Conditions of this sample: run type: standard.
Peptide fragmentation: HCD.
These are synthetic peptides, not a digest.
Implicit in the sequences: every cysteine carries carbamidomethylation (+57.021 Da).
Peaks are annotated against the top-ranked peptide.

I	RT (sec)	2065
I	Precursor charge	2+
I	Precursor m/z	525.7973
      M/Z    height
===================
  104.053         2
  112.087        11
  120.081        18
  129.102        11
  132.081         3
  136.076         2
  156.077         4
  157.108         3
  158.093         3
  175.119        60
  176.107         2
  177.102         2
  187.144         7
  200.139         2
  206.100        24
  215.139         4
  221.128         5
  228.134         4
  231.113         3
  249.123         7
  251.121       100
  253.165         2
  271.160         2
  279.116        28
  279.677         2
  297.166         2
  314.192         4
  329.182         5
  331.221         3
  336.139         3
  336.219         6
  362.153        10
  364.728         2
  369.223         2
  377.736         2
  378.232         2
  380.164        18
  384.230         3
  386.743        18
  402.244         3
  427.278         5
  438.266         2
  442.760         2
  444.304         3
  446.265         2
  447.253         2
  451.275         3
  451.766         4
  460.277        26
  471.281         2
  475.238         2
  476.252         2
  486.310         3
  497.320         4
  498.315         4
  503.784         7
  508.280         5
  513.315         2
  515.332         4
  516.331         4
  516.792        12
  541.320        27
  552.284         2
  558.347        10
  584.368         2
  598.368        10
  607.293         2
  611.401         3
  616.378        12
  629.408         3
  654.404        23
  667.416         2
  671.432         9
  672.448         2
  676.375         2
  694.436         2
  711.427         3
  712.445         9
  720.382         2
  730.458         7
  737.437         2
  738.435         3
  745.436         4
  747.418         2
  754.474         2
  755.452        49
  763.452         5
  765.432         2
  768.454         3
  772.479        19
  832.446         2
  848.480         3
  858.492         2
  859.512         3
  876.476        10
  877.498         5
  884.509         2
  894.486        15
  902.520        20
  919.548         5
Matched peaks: [(175.119, "y1 +R"), (331.221, "y2 +R"), (444.304, "y3 +I"), (558.347, "y4 +N"), (279.677, "y4^2"), (671.432, "y5 +L"), (336.219, "y5^2"), (772.479, "y6 +T"), (386.743, "y6^2"), (919.548, "y7 +F"), (460.277, "y7^2"), (279.116, "b2 +MF"), (380.164, "b3 +T"), (607.293, "b5 +LN"), (876.476, "b7 +IR"), (157.108, "y1-18"), (158.093, "y1-17"), (314.192, "y2-17"), (427.278, "y3-17"), (541.320, "y4-17"), (271.160, "y4-17^2"), (654.404, "y5-17"), (754.474, "y6-18"), (755.452, "y6-17"), (377.736, "y6-18^2"), (378.232, "y6-17^2"), (902.520, "y7-17"), (451.275, "y7-18^2"), (451.766, "y7-17^2"), (362.153, "b3-18"), (475.238, "b4-18"), (251.121, "a2"), (848.480, "a7"), (516.792, "prec-18^2"), (187.144, "int TL-28"), (200.139, "int LN-28"), (215.139, "int TL"), (221.128, "int FT-28"), (228.134, "int LN"), (231.113, "int FT-18"), (249.123, "int FT"), (329.182, "int TLN"), (476.252, "int FTLN"), (497.320, "int LNIR"), (104.053, "imm. M"), (112.087, "imm. R-17"), (120.081, "imm. F")]
Proposed peptides:
- MFTLNIRR, probability 0.99
Theoretical neutral mass: 1049.5804 Da; Error: -0.4 ppm; Bonds covered: 7 of 7; Neutral mass: 1049.580 Da; Order not fixed by the main ion series: none